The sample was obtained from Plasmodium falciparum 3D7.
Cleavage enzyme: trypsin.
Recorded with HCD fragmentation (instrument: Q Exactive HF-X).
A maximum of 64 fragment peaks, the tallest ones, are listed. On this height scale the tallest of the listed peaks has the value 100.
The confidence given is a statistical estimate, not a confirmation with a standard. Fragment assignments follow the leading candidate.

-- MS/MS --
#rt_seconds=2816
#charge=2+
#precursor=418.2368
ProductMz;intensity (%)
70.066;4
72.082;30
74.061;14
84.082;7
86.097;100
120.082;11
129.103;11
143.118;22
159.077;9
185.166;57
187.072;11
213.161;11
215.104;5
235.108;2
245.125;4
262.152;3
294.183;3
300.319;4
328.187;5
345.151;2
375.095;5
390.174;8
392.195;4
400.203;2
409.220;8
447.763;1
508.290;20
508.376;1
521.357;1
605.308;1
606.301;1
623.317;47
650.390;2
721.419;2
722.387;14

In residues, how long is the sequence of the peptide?
7 amino acid residues.

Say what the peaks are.
262.152 y2 +SR, 409.220 y3 +F, 508.290 y4 +V, 623.317 y5 +D, 722.387 y6 +V, 213.161 b2 +IV, 328.187 b3 +D, 245.125 y2-NH3, 392.195 y3-NH3, 605.308 y5-H2O, 185.166 a2, 215.104 int(VD), 235.108 int(FS), 72.082 immonium V, 86.097 immonium L/I, 120.082 immonium F

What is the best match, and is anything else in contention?
1) IVDVFSR, confident